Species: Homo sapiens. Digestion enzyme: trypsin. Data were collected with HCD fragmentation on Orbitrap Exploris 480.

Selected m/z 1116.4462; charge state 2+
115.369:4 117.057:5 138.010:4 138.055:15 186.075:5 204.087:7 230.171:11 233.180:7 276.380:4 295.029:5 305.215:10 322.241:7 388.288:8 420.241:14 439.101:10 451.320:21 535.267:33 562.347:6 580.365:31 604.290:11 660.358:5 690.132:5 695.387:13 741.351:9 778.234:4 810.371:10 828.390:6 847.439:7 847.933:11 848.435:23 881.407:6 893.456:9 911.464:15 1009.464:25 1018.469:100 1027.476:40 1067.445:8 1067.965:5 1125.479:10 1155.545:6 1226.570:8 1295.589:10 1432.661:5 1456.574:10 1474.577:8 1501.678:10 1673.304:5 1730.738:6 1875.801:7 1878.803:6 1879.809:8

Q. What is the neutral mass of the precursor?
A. 2230.878 Da. Working: subtract the proton mass 1.00728 from the m/z, then multiply by 2.

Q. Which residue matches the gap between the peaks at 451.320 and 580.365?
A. Difference 129.045, in line with glutamate (E) (residue mass 129.043).

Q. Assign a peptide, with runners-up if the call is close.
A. {"(tmtpro)-DDS(ph)HS(ph)AEDSEDEK(tmtpro)": "99%"}

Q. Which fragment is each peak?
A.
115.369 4 ?
117.057 5 ?
138.010 4 ?
138.055 15 ?
186.075 5 ?
204.087 7 ?
230.171 11 ?
233.180 7 ?
276.380 4 ?
295.029 5 ?
305.215 10 intact tag
322.241 7 ?
388.288 8 ?
420.241 14 b1+
439.101 10 ?
451.320 21 y1+
535.267 33 b2+
562.347 6 y2-H2O+
580.365 31 y2+
604.290 11 b3-H3PO4+
660.358 5 ?
690.132 5 ?
695.387 13 y3+
741.351 9 b4-H3PO4+
778.234 4 ?
810.371 10 ?
828.390 6 ?
847.439 7 ?
847.933 11 ?
848.435 23 ?
881.407 6 ?
893.456 9 y5-H2O+
911.464 15 y5+
1009.464 25 y6-NH3+
1018.469 100 ?
1027.476 40 ?
1067.445 8 ?
1067.965 5 ?
1125.479 10 ?
1155.545 6 ?
1226.570 8 y8+
1295.589 10 y9-H3PO4+
1432.661 5 y10-H3PO4+
1456.574 10 ?
1474.577 8 ?
1501.678 10 ?
1673.304 5 ?
1730.738 6 ?
1875.801 7 ?
1878.803 6 ?
1879.809 8 ?

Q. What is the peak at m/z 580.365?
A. m/z 580.365, ion y2+, the last 2 residues (EK), charge 1+.

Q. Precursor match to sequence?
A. Calculated m/z: 1116.4473; error: -1.0 ppm.

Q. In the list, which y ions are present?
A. y1, y2, y3, y5 and y8.

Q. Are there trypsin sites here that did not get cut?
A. No.